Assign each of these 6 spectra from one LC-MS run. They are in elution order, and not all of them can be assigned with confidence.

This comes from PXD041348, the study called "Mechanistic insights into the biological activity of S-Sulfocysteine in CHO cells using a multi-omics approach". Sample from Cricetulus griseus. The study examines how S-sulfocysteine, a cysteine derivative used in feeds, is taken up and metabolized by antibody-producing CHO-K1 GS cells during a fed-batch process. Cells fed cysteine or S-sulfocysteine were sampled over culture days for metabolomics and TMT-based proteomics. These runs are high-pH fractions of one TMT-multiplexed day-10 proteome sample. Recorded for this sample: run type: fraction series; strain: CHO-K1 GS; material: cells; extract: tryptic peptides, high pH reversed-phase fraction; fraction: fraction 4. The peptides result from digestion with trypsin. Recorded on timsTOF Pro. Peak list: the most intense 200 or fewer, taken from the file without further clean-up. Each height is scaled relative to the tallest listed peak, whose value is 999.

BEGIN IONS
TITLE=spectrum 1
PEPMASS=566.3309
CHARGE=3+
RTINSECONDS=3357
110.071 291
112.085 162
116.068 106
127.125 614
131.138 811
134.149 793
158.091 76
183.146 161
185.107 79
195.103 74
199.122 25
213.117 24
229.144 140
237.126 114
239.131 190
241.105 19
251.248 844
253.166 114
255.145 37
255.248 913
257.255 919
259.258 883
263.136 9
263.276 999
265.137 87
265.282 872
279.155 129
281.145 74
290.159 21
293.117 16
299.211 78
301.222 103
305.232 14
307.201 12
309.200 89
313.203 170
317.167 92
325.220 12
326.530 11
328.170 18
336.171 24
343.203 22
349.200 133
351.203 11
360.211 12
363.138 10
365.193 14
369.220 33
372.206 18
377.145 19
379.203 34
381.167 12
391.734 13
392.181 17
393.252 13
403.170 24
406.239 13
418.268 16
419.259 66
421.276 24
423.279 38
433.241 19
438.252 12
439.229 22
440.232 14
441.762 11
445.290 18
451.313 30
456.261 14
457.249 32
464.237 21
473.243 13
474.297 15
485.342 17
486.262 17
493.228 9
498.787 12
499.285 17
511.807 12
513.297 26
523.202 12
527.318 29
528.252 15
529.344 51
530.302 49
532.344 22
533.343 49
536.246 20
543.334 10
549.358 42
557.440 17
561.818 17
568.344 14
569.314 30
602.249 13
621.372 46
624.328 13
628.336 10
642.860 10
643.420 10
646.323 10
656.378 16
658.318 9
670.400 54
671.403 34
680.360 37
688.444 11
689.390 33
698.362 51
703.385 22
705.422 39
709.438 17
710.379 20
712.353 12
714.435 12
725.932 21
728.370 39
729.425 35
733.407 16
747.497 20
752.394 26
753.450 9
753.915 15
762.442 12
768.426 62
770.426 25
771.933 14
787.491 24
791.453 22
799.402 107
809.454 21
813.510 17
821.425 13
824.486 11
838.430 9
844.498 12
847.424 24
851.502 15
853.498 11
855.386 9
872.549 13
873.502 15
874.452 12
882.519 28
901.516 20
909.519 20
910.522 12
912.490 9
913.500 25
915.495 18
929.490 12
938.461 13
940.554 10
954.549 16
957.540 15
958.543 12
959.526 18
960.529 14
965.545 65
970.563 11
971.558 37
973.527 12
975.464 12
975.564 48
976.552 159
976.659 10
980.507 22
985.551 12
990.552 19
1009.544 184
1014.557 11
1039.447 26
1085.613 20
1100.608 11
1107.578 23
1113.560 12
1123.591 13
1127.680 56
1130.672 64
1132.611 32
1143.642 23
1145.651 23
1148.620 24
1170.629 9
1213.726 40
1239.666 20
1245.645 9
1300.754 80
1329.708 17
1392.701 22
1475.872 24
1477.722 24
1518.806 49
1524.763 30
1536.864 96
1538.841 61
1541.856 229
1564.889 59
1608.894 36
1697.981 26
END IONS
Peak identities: 369.220 = y(3) +PPR, 456.261 = y(4) +S, 728.370 = y(7) +TGN, 799.402 = y(8) +A, 912.490 = y(9) +I, 1009.544 = y(10) +P, 419.259 = b(1) +[TMTpro]-N, 532.344 = b(2) +I, 688.444 = b(3) +R, 393.252 = b(4)(2+) +P, 1127.680 = b(8), 621.372 = b(9)(2+) +N, 158.091 = y(1)-17, 255.145 = y(2)-17, 438.252 = y(4)-18, 439.229 = y(4)-17, 1148.620 = y(11)-17, 527.318 = b(7)-17(2+), 656.378 = b(10)-17(2+), 127.125 = reporter ion, 131.138 = reporter ion, 134.149 = reporter ion
Likeliest peptide: [TMTpro]-NIRPIATGNSPPR
Estimated confidence: leaning, 75%

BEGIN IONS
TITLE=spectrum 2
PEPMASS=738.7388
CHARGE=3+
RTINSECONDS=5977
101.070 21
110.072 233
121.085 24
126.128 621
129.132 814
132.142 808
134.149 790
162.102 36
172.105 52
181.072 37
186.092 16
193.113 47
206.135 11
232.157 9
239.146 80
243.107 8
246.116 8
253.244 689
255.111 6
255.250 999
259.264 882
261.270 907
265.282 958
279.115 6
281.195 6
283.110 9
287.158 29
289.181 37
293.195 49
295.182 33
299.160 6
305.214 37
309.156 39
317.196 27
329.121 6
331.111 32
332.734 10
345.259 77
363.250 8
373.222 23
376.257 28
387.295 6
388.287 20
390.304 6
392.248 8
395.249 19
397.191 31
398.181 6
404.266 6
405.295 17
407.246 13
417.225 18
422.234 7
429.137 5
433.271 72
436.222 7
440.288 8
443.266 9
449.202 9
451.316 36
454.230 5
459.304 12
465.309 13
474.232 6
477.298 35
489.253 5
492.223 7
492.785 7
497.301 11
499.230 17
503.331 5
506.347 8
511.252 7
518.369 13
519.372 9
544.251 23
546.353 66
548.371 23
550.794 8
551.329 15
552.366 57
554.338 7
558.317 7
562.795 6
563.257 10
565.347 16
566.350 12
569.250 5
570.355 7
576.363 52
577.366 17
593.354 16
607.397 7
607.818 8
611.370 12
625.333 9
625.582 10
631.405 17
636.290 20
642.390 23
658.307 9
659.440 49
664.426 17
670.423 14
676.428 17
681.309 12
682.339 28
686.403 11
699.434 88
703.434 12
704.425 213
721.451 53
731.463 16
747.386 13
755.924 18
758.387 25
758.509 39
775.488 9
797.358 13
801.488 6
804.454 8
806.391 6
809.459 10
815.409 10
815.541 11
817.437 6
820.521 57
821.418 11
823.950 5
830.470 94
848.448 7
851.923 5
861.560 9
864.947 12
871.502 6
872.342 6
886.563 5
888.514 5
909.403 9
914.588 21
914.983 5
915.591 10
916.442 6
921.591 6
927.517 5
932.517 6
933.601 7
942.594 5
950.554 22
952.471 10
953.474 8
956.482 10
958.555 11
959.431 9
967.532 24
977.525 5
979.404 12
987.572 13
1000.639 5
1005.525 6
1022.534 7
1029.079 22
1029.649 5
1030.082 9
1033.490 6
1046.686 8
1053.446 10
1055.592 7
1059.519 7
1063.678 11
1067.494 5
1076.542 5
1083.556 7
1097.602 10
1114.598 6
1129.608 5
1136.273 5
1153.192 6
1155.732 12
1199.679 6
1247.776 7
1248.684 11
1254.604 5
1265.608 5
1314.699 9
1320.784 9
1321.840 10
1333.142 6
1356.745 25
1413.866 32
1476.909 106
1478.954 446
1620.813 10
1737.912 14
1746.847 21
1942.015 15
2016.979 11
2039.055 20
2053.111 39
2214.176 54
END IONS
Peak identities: 451.316 = y(1) +K[TMTpro], 552.366 = y(2) +T, 699.434 = y(3) +F, 830.470 = y(4) +M, 967.532 = y(5) +H, 1114.598 = y(6) +F, 1737.912 = y(12), 477.298 = b(2) +[TMTpro]-AT, 576.363 = b(3) +V, 704.425 = b(4) +Q, 758.387 = b(11)(2+), 1620.813 = y(11)-18, 1746.847 = b(13)-17, 548.371 = a(3), 676.428 = a(4), 101.070 = Imm-Q, 110.072 = Imm-H, 305.214 = intact tag, 126.128 = reporter ion, 129.132 = reporter ion, 132.142 = reporter ion, 134.149 = reporter ion, 577.366 = b(3)+i
Likeliest peptide: [TMTpro]-ATVQPGQNFHMFTK[TMTpro]
Estimated confidence: fairly confident, 90%

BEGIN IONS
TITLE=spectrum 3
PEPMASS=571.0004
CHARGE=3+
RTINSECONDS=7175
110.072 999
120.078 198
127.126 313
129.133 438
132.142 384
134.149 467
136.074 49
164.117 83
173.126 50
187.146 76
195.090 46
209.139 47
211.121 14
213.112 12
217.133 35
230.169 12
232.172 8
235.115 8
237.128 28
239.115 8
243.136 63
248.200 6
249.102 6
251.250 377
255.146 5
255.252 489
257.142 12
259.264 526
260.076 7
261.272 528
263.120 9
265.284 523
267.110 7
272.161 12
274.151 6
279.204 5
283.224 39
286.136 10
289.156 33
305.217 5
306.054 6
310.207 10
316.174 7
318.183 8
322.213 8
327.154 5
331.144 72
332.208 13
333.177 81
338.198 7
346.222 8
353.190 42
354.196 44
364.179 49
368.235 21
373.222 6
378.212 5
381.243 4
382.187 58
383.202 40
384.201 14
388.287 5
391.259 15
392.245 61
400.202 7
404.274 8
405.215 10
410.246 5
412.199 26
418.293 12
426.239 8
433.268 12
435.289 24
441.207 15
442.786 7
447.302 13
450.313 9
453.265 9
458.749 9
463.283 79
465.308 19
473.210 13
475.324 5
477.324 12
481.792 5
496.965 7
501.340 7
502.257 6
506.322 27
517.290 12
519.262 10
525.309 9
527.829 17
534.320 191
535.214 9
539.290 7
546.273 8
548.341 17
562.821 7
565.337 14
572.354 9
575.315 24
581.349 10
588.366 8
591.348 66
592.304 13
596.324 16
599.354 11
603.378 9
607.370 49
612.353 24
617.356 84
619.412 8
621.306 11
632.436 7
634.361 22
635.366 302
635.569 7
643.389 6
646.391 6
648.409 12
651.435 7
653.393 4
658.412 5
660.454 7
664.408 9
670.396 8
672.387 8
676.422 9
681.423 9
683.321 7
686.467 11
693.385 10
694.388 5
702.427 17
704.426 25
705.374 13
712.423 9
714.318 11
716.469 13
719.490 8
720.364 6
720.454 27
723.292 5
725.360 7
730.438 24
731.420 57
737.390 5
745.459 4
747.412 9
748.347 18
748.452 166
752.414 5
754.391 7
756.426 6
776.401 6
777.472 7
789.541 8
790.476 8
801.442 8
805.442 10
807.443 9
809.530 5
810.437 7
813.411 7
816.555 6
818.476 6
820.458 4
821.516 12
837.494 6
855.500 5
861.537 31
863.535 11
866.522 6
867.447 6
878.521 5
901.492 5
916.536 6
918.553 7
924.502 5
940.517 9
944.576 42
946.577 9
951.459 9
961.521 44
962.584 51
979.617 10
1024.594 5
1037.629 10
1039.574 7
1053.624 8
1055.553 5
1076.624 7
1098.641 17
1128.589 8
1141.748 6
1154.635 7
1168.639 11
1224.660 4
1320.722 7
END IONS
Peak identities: 612.353 = y(5), 1076.624 = y(9), 392.245 = b(1) +[TMTpro]-S, 463.283 = b(2) +A, 534.320 = b(3) +A, 635.366 = b(4) +T, 748.452 = b(5) +L, 861.537 = b(6) +I, 962.584 = b(7) +T, 672.387 = b(10)(2+) +HPF, 617.356 = b(4)-18, 730.438 = b(5)-18, 944.576 = b(7)-18, 435.289 = a(2), 506.322 = a(3), 607.370 = a(4), 720.454 = a(5), 382.187 = internal-HPF, 384.201 = internal-FHV, 110.072 = Imm-H, 305.217 = intact tag, 127.126 = reporter ion, 129.133 = reporter ion, 132.142 = reporter ion, 134.149 = reporter ion
Likeliest peptide: [TMTpro]-SAATLITHPFHVI
Estimated confidence: confident, 99%

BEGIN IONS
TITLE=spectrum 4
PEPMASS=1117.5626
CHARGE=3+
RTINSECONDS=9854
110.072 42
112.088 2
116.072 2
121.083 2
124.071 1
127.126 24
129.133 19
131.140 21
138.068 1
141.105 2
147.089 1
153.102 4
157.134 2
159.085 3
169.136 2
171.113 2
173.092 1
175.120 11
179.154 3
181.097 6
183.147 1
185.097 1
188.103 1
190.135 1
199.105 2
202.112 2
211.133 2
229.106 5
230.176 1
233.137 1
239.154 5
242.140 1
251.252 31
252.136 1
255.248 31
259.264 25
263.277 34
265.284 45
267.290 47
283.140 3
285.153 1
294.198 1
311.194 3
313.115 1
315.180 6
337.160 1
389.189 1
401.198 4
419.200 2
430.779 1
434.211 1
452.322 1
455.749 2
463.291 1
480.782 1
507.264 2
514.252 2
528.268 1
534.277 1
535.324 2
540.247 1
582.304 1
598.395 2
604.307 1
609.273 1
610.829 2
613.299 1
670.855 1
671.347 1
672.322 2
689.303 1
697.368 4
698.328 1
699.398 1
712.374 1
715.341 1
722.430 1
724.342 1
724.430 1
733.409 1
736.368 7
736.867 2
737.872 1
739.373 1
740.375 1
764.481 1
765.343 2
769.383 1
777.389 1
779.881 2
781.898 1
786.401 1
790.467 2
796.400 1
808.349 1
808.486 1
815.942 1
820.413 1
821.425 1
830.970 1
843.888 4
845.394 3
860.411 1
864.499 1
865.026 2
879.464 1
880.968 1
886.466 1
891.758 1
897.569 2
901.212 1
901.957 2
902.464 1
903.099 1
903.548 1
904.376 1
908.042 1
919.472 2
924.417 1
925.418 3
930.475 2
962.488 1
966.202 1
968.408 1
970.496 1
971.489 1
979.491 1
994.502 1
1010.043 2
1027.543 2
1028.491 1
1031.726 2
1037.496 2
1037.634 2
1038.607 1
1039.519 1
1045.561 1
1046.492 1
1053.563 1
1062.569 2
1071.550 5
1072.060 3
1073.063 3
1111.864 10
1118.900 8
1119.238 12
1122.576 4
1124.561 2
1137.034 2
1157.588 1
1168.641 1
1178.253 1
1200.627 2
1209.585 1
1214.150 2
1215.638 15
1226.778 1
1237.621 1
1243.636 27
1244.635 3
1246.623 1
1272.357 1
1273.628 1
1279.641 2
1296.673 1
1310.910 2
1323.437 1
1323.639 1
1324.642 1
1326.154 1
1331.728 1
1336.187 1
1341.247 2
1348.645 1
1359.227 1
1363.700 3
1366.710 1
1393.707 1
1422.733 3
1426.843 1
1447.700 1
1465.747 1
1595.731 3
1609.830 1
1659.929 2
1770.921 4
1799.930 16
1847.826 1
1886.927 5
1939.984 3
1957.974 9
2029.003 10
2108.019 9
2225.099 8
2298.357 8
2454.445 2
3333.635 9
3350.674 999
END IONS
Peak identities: 175.120 = y(1) +R, 507.264 = y(4) +NFA, 924.417 = y(8), 1037.496 = y(9) +L, 1209.585 = y(11) +TA, 1393.707 = y(13) +AI, 697.368 = y(13)(2+), 2108.019 = y(20), 534.277 = b(2) +[TMTpro]-DN, 879.464 = b(5) +FPT, 1243.636 = b(8) +NLH, 670.855 = b(9)(2+) +P, 736.368 = b(10)(2+) +M, 779.881 = b(11)(2+) +S, 1799.930 = b(13) +QL, 1886.927 = b(14) +S, 1957.974 = b(15) +A, 979.491 = b(15)(2+), 2029.003 = b(16) +A, 1071.550 = b(17)(2+) +I, 1157.588 = b(19)(2+) +TA, 1214.150 = b(20)(2+) +L, 1422.733 = b(24)(2+), 1447.700 = y(14)-17, 1323.639 = b(9)-17, 1939.984 = b(15)-18, 970.496 = b(15)-18(2+), 2225.099 = b(18)-18, 1215.638 = a(8), 3350.674 = precursor, 110.072 = Imm-H, 112.088 = Imm-R-17, 127.126 = reporter ion, 129.133 = reporter ion, 131.140 = reporter ion, 736.867 = b(10)(2+)+i, 1072.060 = b(17)(2+)+i, 1244.635 = b(8)+i, 1324.642 = b(9)-17+i
Likeliest peptide: [TMTpro]-DNFPTNLHPMSQLSAAITALNSESNFAR
Estimated confidence: tentative, 60%

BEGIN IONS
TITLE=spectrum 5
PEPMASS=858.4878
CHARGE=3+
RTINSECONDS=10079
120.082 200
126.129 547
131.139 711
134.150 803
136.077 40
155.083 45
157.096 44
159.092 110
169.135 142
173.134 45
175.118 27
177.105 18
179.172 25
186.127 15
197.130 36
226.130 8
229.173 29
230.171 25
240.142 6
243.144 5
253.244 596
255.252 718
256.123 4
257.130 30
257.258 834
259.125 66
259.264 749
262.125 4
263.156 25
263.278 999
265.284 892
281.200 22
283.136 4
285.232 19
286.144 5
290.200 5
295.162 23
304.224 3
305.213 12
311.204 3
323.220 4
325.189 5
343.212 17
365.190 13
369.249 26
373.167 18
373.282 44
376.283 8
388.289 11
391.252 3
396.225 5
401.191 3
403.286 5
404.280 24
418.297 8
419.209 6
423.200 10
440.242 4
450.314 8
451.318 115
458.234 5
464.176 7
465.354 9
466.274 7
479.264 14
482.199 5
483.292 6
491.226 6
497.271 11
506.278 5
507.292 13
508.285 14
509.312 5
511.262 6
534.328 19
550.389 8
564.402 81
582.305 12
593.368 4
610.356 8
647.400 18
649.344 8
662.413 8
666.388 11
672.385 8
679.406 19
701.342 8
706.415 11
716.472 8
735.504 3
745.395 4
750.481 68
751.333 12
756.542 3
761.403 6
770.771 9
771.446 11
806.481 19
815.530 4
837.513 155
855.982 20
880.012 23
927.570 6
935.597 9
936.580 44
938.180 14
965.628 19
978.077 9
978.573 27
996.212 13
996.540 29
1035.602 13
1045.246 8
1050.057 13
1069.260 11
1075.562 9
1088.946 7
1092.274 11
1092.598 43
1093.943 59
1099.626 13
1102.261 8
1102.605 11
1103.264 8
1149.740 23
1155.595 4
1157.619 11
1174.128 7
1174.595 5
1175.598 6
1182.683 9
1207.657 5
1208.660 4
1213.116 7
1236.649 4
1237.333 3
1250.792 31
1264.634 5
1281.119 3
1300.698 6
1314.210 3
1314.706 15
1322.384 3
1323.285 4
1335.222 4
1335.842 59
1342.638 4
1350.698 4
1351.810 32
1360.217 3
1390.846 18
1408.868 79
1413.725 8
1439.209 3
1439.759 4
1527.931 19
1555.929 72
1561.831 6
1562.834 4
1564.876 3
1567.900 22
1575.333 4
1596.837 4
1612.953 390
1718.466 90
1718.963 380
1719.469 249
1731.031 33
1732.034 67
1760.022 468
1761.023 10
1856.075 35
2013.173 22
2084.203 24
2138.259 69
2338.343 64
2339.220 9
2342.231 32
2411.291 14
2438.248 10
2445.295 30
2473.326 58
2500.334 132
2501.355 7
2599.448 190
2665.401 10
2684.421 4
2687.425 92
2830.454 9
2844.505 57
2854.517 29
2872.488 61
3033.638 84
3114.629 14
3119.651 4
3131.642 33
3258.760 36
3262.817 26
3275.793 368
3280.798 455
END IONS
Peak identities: 419.209 = y(4), 965.628 = b(3) +[TMTpro]-K[TMTpro]LD, 1149.740 = b(5) +AL, 1250.792 = b(6) +T, 1408.868 = b(8) +TG, 1555.929 = b(9) +F, 1612.953 = b(10) +G, 1760.022 = b(11) +F, 978.573 = b(13)(2+) +PV, 2013.173 = b(14) +G, 2084.203 = b(15) +A, 1390.846 = b(8)-18, 1527.931 = a(9), 1732.034 = a(11), 120.082 = Imm-F, 305.213 = intact tag, 126.129 = reporter ion, 131.139 = reporter ion, 134.150 = reporter ion, 1761.023 = b(11)+i
Likeliest peptide: [TMTpro]-K[TMTpro]LDALTTGFGFPVGAATLAD
Estimated confidence: leaning, 80%

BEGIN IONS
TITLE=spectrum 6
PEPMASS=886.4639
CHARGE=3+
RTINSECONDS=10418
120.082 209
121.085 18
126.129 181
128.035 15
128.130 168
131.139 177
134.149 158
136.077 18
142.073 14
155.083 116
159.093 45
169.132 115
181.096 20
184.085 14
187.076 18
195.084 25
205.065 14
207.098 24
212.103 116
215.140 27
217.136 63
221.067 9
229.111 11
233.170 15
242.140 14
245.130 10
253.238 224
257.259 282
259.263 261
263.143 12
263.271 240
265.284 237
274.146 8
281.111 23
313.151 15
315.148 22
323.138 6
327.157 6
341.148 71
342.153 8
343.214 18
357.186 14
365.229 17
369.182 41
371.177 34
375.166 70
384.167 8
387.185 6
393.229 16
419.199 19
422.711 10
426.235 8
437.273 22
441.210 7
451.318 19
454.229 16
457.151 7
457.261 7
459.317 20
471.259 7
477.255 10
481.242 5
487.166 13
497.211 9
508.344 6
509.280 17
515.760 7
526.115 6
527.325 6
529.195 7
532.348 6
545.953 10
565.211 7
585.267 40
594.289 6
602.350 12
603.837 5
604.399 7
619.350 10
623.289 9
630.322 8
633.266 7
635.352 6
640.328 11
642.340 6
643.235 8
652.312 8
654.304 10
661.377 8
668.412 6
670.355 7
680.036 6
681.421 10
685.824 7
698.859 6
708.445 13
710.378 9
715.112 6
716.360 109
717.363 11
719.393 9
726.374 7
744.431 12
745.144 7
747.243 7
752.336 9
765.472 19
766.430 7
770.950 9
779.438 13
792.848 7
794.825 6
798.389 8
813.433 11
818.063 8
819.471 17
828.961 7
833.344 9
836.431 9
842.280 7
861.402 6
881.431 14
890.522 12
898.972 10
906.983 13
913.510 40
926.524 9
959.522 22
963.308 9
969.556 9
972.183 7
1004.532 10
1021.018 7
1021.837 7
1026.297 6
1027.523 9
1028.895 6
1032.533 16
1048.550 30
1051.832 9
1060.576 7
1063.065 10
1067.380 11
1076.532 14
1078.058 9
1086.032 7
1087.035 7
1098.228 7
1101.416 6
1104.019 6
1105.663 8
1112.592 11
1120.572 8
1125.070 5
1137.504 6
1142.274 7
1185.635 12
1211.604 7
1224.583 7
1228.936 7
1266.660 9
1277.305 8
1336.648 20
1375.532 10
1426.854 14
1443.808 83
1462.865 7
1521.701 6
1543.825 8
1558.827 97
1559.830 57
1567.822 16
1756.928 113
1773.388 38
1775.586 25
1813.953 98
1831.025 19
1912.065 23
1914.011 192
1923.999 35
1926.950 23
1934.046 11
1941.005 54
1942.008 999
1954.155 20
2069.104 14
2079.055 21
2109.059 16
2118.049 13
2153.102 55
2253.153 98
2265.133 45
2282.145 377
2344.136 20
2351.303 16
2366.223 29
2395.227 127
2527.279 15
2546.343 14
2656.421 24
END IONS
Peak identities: 263.143 = y(2) +ML, 716.360 = y(7), 913.510 = b(5), 1060.576 = b(6) +F, 1443.808 = b(9) +LNR, 1558.827 = b(10) +D, 1756.928 = b(12) +PT, 1813.953 = b(13) +G, 1942.008 = b(14) +Q, 1048.550 = b(16)(2+) +PG, 2153.102 = b(17) +G, 2282.145 = b(18) +E, 2395.227 = b(19) +L, 245.130 = y(2)-18, 898.972 = b(13)-17(2+), 1923.999 = b(14)-18, 2079.055 = b(16)-17, 2265.133 = b(18)-17, 1914.011 = a(14), 212.103 = internal-PGG, 454.229 = internal-PGGEL, 481.242 = internal-PTGQP, 585.267 = internal-PGGELM, 120.082 = Imm-F, 126.129 = reporter ion, 128.130 = reporter ion, 131.139 = reporter ion, 134.149 = reporter ion, 121.085 = Imm-F+i, 717.363 = y(7)+i, 1559.830 = b(10)+i
Likeliest peptide: [TMTpro]-NIFSFFLNRDPTGQPGGELML
Estimated confidence: confident, 99%